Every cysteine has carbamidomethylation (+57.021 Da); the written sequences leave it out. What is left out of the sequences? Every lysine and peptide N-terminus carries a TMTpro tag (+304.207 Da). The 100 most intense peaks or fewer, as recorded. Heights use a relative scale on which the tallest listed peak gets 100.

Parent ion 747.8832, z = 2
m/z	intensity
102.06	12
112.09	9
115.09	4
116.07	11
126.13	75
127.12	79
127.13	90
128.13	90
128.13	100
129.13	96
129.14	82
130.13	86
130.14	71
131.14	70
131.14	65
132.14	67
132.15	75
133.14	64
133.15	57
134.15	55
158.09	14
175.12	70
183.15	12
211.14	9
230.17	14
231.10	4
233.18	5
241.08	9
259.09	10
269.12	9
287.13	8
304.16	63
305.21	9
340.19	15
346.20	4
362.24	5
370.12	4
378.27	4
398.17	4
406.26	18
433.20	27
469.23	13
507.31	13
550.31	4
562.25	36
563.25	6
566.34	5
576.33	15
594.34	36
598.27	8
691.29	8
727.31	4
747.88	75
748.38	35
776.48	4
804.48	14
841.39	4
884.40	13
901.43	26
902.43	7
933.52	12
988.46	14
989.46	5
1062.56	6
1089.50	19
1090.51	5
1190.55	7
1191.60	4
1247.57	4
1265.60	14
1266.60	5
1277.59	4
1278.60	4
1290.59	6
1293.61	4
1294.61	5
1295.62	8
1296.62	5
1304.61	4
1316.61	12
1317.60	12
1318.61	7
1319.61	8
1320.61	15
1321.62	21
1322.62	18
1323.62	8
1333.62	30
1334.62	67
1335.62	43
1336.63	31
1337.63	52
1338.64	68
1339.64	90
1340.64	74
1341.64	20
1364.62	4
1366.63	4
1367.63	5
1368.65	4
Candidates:
#1 TTSPLEEEER (firm)
Error: -1.0 ppm; Matched intensity: 71%; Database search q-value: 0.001; Protein match: Apoptotic chromatin condensation inducer in the nucleus (ACIN1, Q9UKV3); Location: 363-372; Protein's organism: Homo sapiens; Neutral mass: 1493.752 Da
Marked peaks:
102.06 imm(E)
112.09 imm(R-17)
126.13 tag reporter
127.12 tag reporter
127.13 tag reporter
128.13 tag reporter
128.13 tag reporter
129.13 tag reporter
129.14 tag reporter
130.13 tag reporter
130.14 tag reporter
131.14 tag reporter
131.14 tag reporter
132.14 tag reporter
132.15 tag reporter
133.14 tag reporter
133.15 tag reporter
134.15 tag reporter
158.09 y1-17
175.12 y1
287.13 y2-17
304.16 y2
305.21 tag ion
340.19 internal PLE
378.27 a1
406.26 b1
433.20 y3
469.23 internal PLEE
507.31 b2
562.25 y4
563.25 y4 M+1
566.34 a3
576.33 b3-18
594.34 b3
598.27 internal PLEEE
691.29 y5
727.31 internal PLEEEE
747.88 precursor^2+
748.38 precursor^2+ M+1
776.48 a5
804.48 b5
884.40 y7-17
901.43 y7
902.43 y7 M+1
933.52 b6
988.46 y8
989.46 y8 M+1
1062.56 b7
1089.50 y9
1090.51 y9 M+1
1191.60 b8

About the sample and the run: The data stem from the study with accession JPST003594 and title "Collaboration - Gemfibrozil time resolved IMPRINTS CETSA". Sample origin: Homo sapiens. The sample: strain: PC3; fraction: 17. Protease for the digest: trypsin. Run on Q Exactive, fragmented with HCD.